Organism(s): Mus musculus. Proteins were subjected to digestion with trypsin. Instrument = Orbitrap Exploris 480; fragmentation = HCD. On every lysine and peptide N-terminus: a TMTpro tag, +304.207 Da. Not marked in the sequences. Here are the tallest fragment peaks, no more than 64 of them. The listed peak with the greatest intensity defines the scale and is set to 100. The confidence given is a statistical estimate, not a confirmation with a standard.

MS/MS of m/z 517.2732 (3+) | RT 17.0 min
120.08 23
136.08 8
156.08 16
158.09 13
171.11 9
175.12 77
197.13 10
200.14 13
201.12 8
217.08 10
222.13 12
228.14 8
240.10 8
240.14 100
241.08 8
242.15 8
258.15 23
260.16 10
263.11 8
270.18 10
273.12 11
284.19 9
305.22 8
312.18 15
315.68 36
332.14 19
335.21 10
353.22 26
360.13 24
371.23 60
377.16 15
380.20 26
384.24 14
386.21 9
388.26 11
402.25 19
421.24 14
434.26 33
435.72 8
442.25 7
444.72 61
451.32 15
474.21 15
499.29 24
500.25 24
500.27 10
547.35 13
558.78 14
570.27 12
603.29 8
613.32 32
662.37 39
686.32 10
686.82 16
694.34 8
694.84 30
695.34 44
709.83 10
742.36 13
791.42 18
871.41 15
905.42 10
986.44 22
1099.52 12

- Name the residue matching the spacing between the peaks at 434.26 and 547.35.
  Delta = 113.09; match: leucine or isoleucine (L/I) (residue mass 113.08).

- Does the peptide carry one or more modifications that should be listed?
  No, there is none to report.

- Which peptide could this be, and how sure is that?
  ELDEEGNQRR
Posterior probability: 99%
Alternative assignments: nothing close

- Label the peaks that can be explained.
  158.09: y1-NH3
175.12: y1
305.22: cleaved tag
315.68: y5++
380.20: y6++
434.26: b1
435.72: y7-H2O++
442.25: y3-NH3
444.72: y7++
547.35: b2
558.78: y9++
613.32: y5-NH3
662.37: b3
742.36: y6-NH3
791.42: b4
871.41: y7-NH3
986.44: y8-NH3
1099.52: y9-NH3

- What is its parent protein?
  Rho-associated protein kinase 1 (Rock1, P70335), residues 466 to 475.

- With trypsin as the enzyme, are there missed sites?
  1 left uncut: after R9.

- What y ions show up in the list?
  y1, y5, y6, y7 and y9.

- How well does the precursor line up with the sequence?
  The theoretical m/z is 517.2678, which gives an error of +10.4 ppm.